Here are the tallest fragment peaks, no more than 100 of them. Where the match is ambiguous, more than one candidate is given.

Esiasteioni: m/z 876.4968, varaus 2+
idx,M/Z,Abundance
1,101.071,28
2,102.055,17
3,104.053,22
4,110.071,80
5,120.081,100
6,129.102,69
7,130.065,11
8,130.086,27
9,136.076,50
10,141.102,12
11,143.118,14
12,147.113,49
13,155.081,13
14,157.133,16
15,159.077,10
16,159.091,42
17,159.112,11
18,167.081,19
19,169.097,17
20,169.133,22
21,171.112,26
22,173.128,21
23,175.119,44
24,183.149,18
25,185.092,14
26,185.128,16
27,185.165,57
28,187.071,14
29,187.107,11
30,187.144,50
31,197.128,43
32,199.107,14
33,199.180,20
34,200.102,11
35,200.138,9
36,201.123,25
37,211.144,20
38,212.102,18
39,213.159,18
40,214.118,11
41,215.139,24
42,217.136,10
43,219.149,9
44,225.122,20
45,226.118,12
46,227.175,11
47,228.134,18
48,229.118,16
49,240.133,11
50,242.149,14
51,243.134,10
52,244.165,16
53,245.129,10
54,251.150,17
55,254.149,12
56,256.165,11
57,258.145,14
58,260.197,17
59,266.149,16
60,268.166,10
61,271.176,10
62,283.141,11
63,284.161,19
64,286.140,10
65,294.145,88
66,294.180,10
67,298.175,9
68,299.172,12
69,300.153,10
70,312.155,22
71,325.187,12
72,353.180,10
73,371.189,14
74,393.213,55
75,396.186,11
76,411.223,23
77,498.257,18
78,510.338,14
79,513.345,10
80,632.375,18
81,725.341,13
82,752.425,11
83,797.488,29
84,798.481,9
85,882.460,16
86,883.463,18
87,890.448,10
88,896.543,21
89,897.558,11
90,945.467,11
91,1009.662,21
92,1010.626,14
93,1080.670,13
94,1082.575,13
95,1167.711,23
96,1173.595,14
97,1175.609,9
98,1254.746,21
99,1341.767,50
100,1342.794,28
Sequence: (+27.99)-VPSVSSSALVSSLHLLK (highly likely, 90%)
Modified residues: formylation on the N-terminus | Formula: C78H134N20O25 | Theoretical neutral mass: 1750.9829 Da | Mass error: -2.2 ppm | Share of listed intensity explained: 35% | Bonds covered: 11 of 16 | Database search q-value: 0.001 | From protein: Coatomer subunit gamma-1 (COPG1, Q9Y678) | Protein positions: 152-168 | Species: Homo sapiens | Order taken from the database: V1-P2, A8-L9, S11-L13, H14-L15
Interpreted peaks:
294.145  b3-18
110.071  Imm-H
129.102  y1-18
393.213  b4-18
1341.767  y13
147.113  y1
197.128  a2
797.488  y7
130.086  y1-17
411.223  b4
1167.711  y11
312.155  b3
1254.746  y12
896.543  y8
225.122  b2
284.161  a3
498.257  b5
260.197  y2
510.338  y4
371.189  internal PSVS
725.341  b8-18
1080.670  y10

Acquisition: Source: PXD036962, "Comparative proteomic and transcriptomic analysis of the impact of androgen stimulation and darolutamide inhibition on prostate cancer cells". Species: Homo sapiens. Sample conditions: strain: VCaP; material: prostate cancer cell line. Proteins were proteolysed with trypsin. Acquired on Q Exactive Plus with HCD.